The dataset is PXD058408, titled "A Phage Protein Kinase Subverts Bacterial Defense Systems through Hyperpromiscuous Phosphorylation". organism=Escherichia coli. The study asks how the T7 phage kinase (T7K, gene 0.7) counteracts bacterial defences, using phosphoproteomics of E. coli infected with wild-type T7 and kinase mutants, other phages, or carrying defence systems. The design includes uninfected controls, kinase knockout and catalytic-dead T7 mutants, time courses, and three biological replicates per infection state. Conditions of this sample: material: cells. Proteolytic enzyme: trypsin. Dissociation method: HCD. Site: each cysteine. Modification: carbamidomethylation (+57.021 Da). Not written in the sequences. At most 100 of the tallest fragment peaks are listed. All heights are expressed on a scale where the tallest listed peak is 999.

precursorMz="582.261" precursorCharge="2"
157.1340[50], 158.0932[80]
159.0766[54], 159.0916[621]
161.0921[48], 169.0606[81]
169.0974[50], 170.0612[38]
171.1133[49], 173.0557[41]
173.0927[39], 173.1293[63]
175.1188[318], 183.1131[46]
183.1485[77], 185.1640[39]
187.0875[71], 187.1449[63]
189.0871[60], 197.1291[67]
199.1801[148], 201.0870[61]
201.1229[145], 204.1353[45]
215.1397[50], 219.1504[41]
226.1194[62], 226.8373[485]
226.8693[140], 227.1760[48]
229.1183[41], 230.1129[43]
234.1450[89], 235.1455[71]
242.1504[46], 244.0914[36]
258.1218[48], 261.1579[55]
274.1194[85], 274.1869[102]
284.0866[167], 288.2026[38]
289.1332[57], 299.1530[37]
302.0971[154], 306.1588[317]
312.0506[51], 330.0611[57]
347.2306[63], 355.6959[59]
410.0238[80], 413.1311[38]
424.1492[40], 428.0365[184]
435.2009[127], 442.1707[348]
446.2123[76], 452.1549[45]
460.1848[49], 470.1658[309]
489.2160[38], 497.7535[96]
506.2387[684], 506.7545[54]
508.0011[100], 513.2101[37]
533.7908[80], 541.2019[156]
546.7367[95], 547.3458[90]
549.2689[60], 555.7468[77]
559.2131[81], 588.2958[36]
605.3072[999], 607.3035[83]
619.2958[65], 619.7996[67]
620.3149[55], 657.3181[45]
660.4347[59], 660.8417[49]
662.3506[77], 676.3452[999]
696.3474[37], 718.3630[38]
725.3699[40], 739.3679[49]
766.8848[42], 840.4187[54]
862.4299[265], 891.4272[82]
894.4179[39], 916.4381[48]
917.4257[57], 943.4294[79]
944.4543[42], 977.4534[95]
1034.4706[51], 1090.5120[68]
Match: EGDWAVAEMR
ID confidence: 99%
Theoretical neutral mass: 1162.5077 Da
Explained intensity: 52%
Cleavages seen: 9 of 9
From protein: Exoribonuclease 2 (rnb, Q8X7D6)
Protein's organism: Escherichia coli
Precursor neutral mass: 1162.507 Da
Stretches of unproven order: none
Interpreted peaks: 175.1188 y(1); 306.1588 y(2); 435.2009 y(3); 506.2387 y(4); 605.3072 y(5); 676.3452 y(6); 862.4299 y(7); 977.4534 y(8); 1034.4706 y(9); 302.0971 b(3); 559.2131 b(5); 158.0932 y(1)-NH3; 289.1332 y(2)-NH3; 489.2160 y(4)-NH3; 169.0606 b(2)-H2O; 284.0866 b(3)-H2O; 470.1658 b(4)-H2O; 541.2019 b(5)-H2O; 159.0766 a(2); 171.1133 internal-AV; 173.0557 internal-GD; 173.0927 internal-AE-CO; 201.0870 internal-AE; 242.1504 internal-AVA; 258.1218 internal-WA; 159.0916 W immonium